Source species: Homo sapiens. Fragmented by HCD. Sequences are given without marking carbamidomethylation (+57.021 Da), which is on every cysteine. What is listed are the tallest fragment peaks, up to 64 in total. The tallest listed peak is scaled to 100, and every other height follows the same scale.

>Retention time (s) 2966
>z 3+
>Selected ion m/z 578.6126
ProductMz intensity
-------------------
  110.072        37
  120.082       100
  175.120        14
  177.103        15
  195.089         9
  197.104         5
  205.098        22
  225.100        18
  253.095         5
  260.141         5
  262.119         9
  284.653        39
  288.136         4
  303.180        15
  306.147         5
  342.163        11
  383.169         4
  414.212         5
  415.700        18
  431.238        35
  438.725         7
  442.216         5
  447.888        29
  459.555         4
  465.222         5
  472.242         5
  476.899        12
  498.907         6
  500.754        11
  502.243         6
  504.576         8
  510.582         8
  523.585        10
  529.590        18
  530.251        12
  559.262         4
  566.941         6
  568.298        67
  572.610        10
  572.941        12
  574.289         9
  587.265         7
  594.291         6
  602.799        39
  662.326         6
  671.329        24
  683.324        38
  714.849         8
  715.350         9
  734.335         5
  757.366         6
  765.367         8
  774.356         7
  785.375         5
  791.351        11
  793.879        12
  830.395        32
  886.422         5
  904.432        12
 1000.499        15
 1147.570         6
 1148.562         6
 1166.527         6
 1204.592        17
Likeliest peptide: FGTSHGFGLFDHQQR - 99%
Mods: none
Precursor mass error: +5.2 ppm
Intensity explained: 87%
Backbone bonds with an ion: 14 of 14
Protein's organism: Homo sapiens
Order not shown by the fragments: none
Peak identities: y(1) (175.120) | y(2) (303.180) | y(3) (431.238) | y(4) (568.298) | y(4)^2 (284.653) | y(5) (683.324) | y(5)^2 (342.163) | y(6) (830.395) | y(6)^2 (415.700) | y(7)^2 (472.242) | y(8) (1000.499) | y(8)^2 (500.754) | y(9) (1147.570) | y(9)^2 (574.289) | y(10) (1204.592) | y(10)^2 (602.799) | y(11)^2 (671.329) | y(12)^2 (714.849) | y(12)^3 (476.899) | y(13)^2 (765.367) | y(13)^3 (510.582) | y(14)^2 (793.879) | y(14)^3 (529.590) | b(2) (205.098) | b(3) (306.147) | b(6) (587.265) | b(7) (734.335) | b(8) (791.351) | b(9) (904.432) | b(11) (1166.527) | y(3)-NH3 (414.212) | y(10)-NH3^2 (594.291) | y(11)-H2O^2 (662.326) | y(14)-NH3^2 (785.375) | b(3)-H2O (288.136) | b(9)-H2O (886.422) | a(2) (177.103) | a(6) (559.262) | precursor-H2O^3 (572.610) | precursor-NH3^3 (572.941) | int(HG) (195.089) | int(SH-CO) (197.104) | int(SH) (225.100) | int(DH) (253.095) | int(GFG) (262.119) | int(GTSH) (383.169) | imm H (110.072) | imm F (120.082) | y(12)^2 iso1 (715.350)